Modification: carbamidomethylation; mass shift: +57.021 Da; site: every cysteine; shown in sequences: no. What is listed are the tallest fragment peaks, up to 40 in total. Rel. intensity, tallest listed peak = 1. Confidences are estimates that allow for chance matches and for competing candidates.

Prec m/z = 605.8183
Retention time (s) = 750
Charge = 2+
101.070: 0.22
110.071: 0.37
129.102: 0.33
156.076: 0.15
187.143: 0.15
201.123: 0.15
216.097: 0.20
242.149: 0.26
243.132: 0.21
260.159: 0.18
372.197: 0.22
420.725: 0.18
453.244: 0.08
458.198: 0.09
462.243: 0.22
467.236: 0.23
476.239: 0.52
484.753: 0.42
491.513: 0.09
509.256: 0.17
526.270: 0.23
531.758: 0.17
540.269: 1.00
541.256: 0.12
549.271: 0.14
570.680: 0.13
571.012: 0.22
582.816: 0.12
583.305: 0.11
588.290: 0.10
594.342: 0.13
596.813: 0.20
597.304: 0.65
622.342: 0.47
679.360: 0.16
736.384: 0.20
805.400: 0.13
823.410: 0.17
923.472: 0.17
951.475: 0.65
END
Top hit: SQRHLGGSQQL (very strong)
PTMs: none; Molecular formula: C49H83N19O17; Monoisotopic mass: 1209.6214 Da; Mass error: +0.5 ppm; Explained intensity: 69%; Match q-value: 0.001; Termini: one end was not made by the enzyme; Order not shown by the fragments: S1-Q2
Fragment assignments:
| m/z | ion |
|---|---|
| 101.070 | imm Q |
| 110.071 | imm H |
| 216.097 | b2 |
| 242.149 | y2-H2O |
| 243.132 | y2-NH3 |
| 260.159 | y2 |
| 372.197 | b3 |
| 467.236 | b9-H2O++ |
| 476.239 | b9++ |
| 509.256 | b4 |
| 531.758 | b10-NH3++ |
| 540.269 | b10++ |
| 594.342 | a5 |
| 596.813 | precursor-H2O++ |
| 597.304 | precursor-NH3++ |
| 622.342 | b5 |
| 679.360 | b6 |
| 736.384 | b7 |
| 805.400 | b8-H2O |
| 823.410 | b8 |
| 923.472 | a9 |
| 951.475 | b9 |

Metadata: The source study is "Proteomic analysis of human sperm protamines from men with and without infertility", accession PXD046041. The origin of the sample is Homo sapiens. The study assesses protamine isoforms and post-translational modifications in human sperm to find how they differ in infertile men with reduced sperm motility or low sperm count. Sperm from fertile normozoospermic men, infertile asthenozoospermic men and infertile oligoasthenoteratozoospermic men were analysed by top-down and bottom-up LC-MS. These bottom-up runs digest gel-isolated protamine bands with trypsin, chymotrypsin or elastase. Hypotonic sperm lysis, reduction/alkylation, HCl acid extraction and TCA precipitation of protamines; SDS-PAGE protamine 1/2 bands digested with trypsin, chymotrypsin or elastase; nanoLC C18 30 min gradient, Orbitrap Fusion Lumos data-dependent MS/MS. Recorded for this sample: material: sperm; extract: acid-extracted protamines, gel bands of protamine 1 and 2. The digest was prepared with chymotrypsin. Spectrometer: Orbitrap Fusion Lumos.